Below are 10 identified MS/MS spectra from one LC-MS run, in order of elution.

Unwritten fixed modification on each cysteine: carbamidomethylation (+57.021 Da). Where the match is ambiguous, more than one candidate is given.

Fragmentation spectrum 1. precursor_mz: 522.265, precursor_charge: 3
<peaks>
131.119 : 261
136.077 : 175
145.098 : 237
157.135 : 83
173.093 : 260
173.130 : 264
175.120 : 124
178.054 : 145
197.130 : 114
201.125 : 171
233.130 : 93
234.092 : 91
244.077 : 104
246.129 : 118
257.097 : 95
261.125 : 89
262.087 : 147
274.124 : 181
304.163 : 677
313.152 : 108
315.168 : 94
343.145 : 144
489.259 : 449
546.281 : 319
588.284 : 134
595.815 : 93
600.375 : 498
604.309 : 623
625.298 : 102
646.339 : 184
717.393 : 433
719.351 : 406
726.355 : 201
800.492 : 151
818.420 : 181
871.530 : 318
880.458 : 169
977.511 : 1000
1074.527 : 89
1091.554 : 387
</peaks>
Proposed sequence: ICTVNPYIGKDER [confident]
Bond coverage: 10 of 12 | Residues whose order the peaks leave open: G9-D11
Fragment matches:
977.511: y8
304.163: y2
604.309: y5
489.259: y8^2
717.393: y6
1091.554: y9
546.281: y9^2
173.130: internal TV-CO
726.355: y12^2
646.339: y11^2
274.124: b2
136.077: immonium Y
201.125: internal TV
880.458: y7
262.087: internal CT
588.284: b5
175.120: y1
246.129: a2
244.077: internal CT-H2O
315.168: internal TVN
233.130: internal PY-CO
595.815: y10^2
234.092: internal CT-CO
261.125: internal PY
1074.527: y9-NH3

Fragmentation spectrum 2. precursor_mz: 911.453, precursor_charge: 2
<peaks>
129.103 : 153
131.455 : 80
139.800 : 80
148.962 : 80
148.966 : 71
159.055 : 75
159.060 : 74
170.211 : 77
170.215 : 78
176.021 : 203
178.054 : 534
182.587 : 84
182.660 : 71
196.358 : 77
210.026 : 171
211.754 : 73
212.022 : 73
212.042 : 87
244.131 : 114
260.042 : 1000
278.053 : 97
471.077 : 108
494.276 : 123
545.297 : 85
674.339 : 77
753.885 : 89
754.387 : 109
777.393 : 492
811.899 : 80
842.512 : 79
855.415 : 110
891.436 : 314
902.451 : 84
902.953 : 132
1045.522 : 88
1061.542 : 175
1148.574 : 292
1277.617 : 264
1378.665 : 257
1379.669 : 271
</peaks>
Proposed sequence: ISDKTESGINPGEGYVR [confident]
Bond coverage: 8 of 16 | Residues whose order the peaks leave open: I1-D3, G8-I9, P11-E13, G14-R17
Fragment matches:
777.393: y7
891.436: y8
1148.574: y11
1379.669: y13+i
1277.617: y12
1378.665: y13
1061.542: y10
902.953: precursor-H2O^2+i
494.276: y4
754.387: y14^2+i
753.885: y14^2
1045.522: b10
545.297: b5
902.451: precursor-H2O^2
674.339: b6

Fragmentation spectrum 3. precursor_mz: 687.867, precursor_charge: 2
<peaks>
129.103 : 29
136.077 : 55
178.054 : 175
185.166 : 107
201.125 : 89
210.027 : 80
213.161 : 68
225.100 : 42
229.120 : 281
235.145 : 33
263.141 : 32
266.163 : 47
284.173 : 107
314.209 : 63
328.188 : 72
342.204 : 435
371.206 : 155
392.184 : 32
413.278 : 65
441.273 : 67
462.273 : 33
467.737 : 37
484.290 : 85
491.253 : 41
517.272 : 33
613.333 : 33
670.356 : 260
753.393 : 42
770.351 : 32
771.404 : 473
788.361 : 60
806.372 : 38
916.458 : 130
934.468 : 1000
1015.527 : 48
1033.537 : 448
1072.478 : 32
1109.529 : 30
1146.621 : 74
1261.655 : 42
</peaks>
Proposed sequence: LDIVYTGEISHK [confident]
Bond coverage: 10 of 11 | Residues whose order the peaks leave open: H11-K12
Fragment matches:
934.468: y8
771.404: y7
1033.537: y9
342.204: b3
229.120: b2
670.356: y6
371.206: y3
916.458: y8-H2O
185.166: internal IV-CO
284.173: y2
201.125: a2
484.290: y4
1146.621: y10
328.188: internal DIV
213.161: internal IV
441.273: b4
413.278: a4
314.209: a3
136.077: immonium Y
1015.527: y9-H2O
266.163: y2-H2O
753.393: y7-H2O
225.100: internal SH
1261.655: y11
491.253: internal DIVY
467.737: y8^2
235.145: internal VY-CO
517.272: y9^2
613.333: y5
263.141: internal VY
129.103: y1-H2O

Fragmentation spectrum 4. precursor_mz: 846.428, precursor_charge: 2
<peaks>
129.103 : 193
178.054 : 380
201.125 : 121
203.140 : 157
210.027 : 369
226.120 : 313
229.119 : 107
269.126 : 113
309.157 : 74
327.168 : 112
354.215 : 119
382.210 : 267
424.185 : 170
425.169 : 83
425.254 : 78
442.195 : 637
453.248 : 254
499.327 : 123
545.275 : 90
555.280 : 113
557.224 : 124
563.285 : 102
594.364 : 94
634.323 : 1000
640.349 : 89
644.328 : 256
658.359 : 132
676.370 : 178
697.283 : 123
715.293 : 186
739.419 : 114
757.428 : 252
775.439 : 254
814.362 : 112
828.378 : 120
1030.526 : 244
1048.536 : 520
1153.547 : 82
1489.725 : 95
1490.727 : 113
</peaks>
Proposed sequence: EFKGTIVGTDPQTDIA [fairly confident]
Bond coverage: 5 of 15 | Residues whose order the peaks leave open: E1-T5, G8-D10, P11-D14, I15-A16
Fragment matches:
442.195: internal TDPQ
1048.536: b10
644.328: y6
775.439: b7
757.428: b7-H2O
1030.526: b10-H2O
676.370: b6
203.140: y2
658.359: b6-H2O
1490.727: b14+i
555.280: internal PQTDI
327.168: internal PQT
563.285: b5
1489.725: b14
545.275: b5-H2O
309.157: internal PQT-H2O

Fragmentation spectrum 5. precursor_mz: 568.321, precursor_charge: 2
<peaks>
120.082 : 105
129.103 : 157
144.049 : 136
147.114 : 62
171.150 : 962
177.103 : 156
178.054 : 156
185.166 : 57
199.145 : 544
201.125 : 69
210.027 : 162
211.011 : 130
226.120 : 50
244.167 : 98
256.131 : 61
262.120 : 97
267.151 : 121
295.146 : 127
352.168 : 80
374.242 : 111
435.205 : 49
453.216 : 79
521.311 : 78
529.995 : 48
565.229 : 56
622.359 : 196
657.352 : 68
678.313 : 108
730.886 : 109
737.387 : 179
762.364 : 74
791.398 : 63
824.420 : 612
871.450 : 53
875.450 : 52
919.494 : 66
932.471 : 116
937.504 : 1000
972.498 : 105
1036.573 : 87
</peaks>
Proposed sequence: VVLSDTFNIK [confident]
Bond coverage: 8 of 9 | Residues whose order the peaks leave open: N8-I9
Fragment matches:
937.504: y8
171.150: a2
824.420: y7
199.145: b2
622.359: y5
737.387: y6
129.103: y1-H2O
374.242: y3
120.082: immonium F
262.120: internal FN
1036.573: y9
521.311: y4
201.125: internal LS
919.494: y8-H2O
147.114: y1

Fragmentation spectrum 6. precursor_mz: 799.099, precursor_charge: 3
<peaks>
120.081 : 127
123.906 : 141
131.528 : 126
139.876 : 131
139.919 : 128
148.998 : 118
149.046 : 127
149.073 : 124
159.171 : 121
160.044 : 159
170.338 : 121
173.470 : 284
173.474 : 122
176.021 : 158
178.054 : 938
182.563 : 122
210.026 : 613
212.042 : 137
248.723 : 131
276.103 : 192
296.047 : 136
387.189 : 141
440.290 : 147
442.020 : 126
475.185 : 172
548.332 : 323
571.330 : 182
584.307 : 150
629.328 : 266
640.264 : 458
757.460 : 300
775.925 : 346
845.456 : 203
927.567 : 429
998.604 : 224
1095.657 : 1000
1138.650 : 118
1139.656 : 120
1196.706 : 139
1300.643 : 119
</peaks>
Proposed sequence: IGGNEVKFPPCTPAGIQELIVR [fairly confident]
Bond coverage: 6 of 21 | Residues whose order the peaks leave open: I1-F8, P9-C11, G15-I16, Q17-R22
Fragment matches:
1095.657: y10
927.567: y8
775.925: y14^2
548.332: y10^2
757.460: y6
998.604: y9
845.456: b8
1196.706: y11
120.081: immonium F
1300.643: b12

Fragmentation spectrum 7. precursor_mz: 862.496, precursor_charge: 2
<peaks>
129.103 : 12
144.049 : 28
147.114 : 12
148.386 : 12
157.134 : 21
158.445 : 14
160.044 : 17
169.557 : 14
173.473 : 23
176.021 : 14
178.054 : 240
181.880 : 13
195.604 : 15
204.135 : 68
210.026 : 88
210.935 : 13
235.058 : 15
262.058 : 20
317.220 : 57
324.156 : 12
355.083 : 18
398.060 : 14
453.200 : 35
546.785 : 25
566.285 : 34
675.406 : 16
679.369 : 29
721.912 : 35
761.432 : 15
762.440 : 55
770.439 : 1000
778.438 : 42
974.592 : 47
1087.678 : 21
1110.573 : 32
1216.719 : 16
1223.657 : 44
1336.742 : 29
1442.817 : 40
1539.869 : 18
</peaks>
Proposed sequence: AIPPEEILVSSTGIIGK [confident]
Bond coverage: 10 of 16 | Residues whose order the peaks leave open: A1-I2, P4-E5, L8-V9, S11-I14
Fragment matches:
770.439: y15^2
204.135: y2
317.220: y3
762.440: y8
974.592: y10
1442.817: y14
721.912: y14^2
453.200: internal PPEE
566.285: internal PPEEI
679.369: internal PPEEIL
157.134: a2
1087.678: y11
1539.869: y15
1216.719: y12
675.406: y7
761.432: y15-H2O^2
324.156: internal PPE
129.103: y1-H2O
147.114: y1

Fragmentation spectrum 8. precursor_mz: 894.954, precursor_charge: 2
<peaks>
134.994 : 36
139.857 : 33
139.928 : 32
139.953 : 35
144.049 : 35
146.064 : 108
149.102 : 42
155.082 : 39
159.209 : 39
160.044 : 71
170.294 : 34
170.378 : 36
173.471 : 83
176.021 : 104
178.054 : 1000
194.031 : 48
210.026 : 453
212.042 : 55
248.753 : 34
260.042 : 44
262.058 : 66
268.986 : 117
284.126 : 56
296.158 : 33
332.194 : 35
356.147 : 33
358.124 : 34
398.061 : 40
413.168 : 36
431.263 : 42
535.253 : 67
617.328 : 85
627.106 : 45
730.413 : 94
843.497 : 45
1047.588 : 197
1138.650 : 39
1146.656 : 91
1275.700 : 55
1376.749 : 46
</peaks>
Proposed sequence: GPEETEVGFIIGEVANK [confident]
Bond coverage: 11 of 16 | Residues whose order the peaks leave open: G1-P2, G8-F9, G12-E13, A15-K17
Fragment matches:
1047.588: y10
730.413: y7
1146.656: y11
617.328: y6
284.126: b3
1275.700: y12
1376.749: y13
843.497: y8
431.263: y4
155.082: b2
413.168: b4
332.194: y3
356.147: internal PEE

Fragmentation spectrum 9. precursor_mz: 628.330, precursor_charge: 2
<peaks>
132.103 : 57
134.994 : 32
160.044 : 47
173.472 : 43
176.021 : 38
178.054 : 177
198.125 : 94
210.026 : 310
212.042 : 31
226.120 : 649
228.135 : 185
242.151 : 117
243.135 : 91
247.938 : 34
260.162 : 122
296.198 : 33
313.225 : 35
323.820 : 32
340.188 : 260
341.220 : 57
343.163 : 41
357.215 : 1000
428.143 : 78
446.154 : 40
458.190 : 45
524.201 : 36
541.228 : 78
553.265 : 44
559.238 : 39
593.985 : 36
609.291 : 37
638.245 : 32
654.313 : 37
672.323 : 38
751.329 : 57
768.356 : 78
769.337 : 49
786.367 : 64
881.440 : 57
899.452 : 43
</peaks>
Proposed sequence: GGILNDDTIPQL [confident]
Bond coverage: 6 of 11 | Residues whose order the peaks leave open: G1-I3, N5-T8
Fragment matches:
357.215: y3
226.120: internal PQ
340.188: y3-NH3
228.135: b3
260.162: y2
242.151: y2-H2O
198.125: internal PQ-CO
243.135: y2-NH3
768.356: b8-H2O
786.367: b8
341.220: b4
132.103: y1
881.440: b9-H2O
769.337: b8-NH3
458.190: internal LNDD
553.265: b6-NH3
899.452: b9
343.163: internal LND
446.154: internal NDDT
313.225: a4

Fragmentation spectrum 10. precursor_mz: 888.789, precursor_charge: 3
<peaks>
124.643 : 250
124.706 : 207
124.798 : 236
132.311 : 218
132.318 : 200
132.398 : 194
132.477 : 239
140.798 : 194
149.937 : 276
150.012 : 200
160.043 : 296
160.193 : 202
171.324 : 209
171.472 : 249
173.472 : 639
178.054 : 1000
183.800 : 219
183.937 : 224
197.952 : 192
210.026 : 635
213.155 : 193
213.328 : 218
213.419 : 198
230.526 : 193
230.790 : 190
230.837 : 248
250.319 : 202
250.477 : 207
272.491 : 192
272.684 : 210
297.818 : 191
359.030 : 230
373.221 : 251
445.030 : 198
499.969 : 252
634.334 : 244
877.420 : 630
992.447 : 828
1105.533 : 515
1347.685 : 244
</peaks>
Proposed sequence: SGNILDIIKDYDVILDGADNFPTR [fairly confident]
Bond coverage: 6 of 23 | Residues whose order the peaks leave open: S1-D12, V13-I14, G17-D19, N20-F21, P22-R24
Fragment matches:
992.447: y9
877.420: y8
1105.533: y10
373.221: y3
634.334: y5
1347.685: b12

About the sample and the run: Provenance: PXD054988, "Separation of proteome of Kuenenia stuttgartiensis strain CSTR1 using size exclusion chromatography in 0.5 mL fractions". The sample comes from Candidatus Kuenenia stuttgartensis. Sample conditions: run type: fraction series; strain: CSTR1; material: cell extract; extract: size exclusion fraction F17 (0.5 mL); fraction: F17. Digestion: trypsin. These are HCD spectra acquired on Orbitrap Fusion.